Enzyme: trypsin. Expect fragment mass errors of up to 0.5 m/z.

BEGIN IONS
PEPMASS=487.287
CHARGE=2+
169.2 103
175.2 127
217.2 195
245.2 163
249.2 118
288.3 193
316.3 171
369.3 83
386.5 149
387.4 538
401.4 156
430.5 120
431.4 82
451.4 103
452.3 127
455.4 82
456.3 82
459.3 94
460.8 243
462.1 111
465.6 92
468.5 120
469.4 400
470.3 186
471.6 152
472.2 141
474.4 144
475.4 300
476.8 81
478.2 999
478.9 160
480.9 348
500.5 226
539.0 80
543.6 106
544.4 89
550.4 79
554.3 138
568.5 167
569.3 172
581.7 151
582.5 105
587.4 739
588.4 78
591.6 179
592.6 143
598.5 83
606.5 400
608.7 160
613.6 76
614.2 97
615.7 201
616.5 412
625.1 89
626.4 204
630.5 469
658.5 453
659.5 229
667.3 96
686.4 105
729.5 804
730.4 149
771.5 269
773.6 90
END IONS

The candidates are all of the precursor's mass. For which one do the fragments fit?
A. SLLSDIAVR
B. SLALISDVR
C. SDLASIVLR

Answer C: SDLASIVLR.

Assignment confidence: 99%
Annotation: 288.3 [y2 +LR], 387.4 [y3 +V], 500.5 [y4 +I], 658.5 [y6 +AS], 771.5 [y7 +L], 386.5 [y7 2+], 316.3 [b3 +SDL], 474.4 [b5 +AS], 686.4 [b7 +IV], 456.3 [b5-H2O], 175.2 [y1 or a2], 369.3 [b4-H2O or y3-H2O], 587.4 [y5 or b6], 478.2 [prec-H2O 2+], 659.5 [y6 isotope]